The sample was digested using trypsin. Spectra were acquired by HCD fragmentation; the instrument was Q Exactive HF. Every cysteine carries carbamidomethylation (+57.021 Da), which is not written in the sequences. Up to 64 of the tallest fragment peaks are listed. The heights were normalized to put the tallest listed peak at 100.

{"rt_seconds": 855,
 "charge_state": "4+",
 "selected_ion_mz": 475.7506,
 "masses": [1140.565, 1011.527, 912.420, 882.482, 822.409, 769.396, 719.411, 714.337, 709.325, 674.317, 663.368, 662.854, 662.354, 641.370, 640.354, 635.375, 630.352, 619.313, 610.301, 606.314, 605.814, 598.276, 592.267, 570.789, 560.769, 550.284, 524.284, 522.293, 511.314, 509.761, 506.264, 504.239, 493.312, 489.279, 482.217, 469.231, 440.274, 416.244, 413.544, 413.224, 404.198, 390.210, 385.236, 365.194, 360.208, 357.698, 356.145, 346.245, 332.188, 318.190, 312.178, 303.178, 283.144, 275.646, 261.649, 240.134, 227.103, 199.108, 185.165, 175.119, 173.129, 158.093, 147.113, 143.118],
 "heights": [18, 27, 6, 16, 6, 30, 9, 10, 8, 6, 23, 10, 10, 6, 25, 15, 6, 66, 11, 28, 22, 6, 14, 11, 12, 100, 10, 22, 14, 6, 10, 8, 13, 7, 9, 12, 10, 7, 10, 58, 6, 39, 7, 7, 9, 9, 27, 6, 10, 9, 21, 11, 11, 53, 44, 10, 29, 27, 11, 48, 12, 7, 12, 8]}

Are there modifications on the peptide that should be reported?
No reportable modification.

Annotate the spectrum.
y1 at 175.119; y2 at 312.178; y3 at 440.274; y4 at 511.314; y5 at 640.354; y6 at 769.396; y7 at 882.482; y8 at 1011.527; y8++ at 506.264; y9 at 1140.565; y9++ at 570.789; y10++ at 619.313; b4 at 413.224; b5 at 550.284; b5++ at 275.646; b6 at 663.368; b6++ at 332.188; b9++ at 509.761; y1-NH3 at 158.093; y10-H2O++ at 610.301; a5 at 522.293; a6 at 635.375; int. PE-CO at 199.108; int. PE at 227.103; int. PEE at 356.145; int. IPEE at 469.231; int. PEELE at 598.276

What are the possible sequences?
RAGQHIPEELEEAKHR (secure, 99%)

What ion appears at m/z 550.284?
For m/z 550.284, the assignment is b5: the first 5 residues (RAGQH), charge 1+.

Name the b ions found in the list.
b4, b5, b6 and b9.

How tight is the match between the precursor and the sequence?
Against the calculated m/z of 475.7501, the error is +1.1 ppm.